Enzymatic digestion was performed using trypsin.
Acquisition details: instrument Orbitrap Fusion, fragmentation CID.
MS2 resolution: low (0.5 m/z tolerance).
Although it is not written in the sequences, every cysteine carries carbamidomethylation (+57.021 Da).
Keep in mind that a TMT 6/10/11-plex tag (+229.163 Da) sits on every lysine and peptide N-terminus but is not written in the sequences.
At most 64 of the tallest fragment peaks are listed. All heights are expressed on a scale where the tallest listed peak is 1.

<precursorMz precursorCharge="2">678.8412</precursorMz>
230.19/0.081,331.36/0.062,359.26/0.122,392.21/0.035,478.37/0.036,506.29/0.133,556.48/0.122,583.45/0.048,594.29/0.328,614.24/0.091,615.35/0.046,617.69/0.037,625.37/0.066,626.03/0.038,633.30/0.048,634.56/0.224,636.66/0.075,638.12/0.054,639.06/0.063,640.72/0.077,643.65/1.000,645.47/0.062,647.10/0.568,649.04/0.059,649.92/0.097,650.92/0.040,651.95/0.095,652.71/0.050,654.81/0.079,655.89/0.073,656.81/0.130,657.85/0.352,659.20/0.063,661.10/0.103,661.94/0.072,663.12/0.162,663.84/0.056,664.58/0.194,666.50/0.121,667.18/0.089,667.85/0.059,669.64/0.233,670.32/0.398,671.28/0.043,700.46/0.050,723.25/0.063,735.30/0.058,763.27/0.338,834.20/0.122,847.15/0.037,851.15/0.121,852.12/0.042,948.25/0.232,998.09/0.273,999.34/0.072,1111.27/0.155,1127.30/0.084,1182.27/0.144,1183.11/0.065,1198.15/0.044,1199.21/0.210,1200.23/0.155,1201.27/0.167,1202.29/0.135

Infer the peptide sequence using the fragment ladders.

The neutral mass is 1355.668 Da for the 2+ precursor at m/z 678.8412.

The y ions, taken from the C-terminus, build up from water plus a proton (19.018):
y(n) 594.29: +575.27 = an unread stretch
y(n) 723.25: +128.96 = E
y(n) 851.15: +127.90 = Q
y(n) 998.09: +146.94 = F
From the final y ion to the whole peptide (MH+): 358.59 = E with the terminal +229.16

b ions in order from the N-terminus, measured from a proton (1.007):
b1 359.26: +358.25 = E with the terminal +229.16
b2 506.29: +147.03 = F
b4 763.27: +256.98 = a gap (could be A + W, or C(+57.02) + P, or E + Q, or R + T, in either order)
b5 834.20: +70.93 = A
b6 948.25: +114.05 = N
b7 1111.27: +163.02 = Y
b8 1182.27: +71.00 = A
From: last b ion; to: whole peptide (MH+ - H2O); difference: 156.39 = R

The matching peptide is EFQEANYAR; 1355.667 Da is its calculated mass.

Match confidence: 99%
Interpreted peaks:
594.29 → y5
723.25 → y6
851.15 → y7
998.09 → y8
359.26 → b1
506.29 → b2
763.27 → b4
834.20 → b5
948.25 → b6
1111.27 → b7
1182.27 → b8
669.64 → precursor-H2O^2
852.12 → y7 13C
1183.11 → b8 13C